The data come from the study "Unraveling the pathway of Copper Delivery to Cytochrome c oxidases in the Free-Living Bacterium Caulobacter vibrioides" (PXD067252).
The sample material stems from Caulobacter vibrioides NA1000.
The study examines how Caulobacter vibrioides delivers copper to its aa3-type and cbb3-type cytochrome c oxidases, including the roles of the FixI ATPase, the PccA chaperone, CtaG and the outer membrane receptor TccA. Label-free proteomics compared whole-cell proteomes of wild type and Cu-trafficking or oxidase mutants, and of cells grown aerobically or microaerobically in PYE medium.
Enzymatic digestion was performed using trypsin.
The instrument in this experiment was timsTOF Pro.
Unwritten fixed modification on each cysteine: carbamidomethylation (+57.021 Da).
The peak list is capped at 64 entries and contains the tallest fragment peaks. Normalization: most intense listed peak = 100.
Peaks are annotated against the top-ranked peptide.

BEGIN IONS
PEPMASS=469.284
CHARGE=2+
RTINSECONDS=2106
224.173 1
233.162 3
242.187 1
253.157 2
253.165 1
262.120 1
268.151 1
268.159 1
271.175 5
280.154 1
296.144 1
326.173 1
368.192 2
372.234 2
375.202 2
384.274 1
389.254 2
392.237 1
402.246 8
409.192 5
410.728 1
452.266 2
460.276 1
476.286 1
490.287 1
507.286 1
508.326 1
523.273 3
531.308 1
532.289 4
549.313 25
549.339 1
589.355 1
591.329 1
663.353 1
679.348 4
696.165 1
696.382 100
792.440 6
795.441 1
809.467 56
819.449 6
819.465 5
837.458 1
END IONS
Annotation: 402.246 = y3 +NLR | 549.313 = y4 +F | 696.382 = y5 +F | 809.467 = y6 +L | 242.187 = b2 +KL | 389.254 = b3 +F | 271.175 = y2-NH3 | 532.289 = y4-NH3 | 792.440 = y6-NH3 | 224.173 = b2-H2O | 460.276 = p-H2O 2+ | 262.120 = internal FN | 375.202 = internal FNL
Putative IDs:
1) KLFFNLR, probability 99%
Formula: C46H72N12O9
Calculated monoisotopic mass: 936.5545 Da
Matched intensity: 78%
Backbone bonds with an ion: 4 of 6
From protein: RNA polymerase sigma factor RpoH (rpoH, B8H3C3)
Location: 133-139
Protein's organism: Caulobacter vibrioides
Observed mass: 936.553 Da
Order not fixed by the main ion series: N5-R7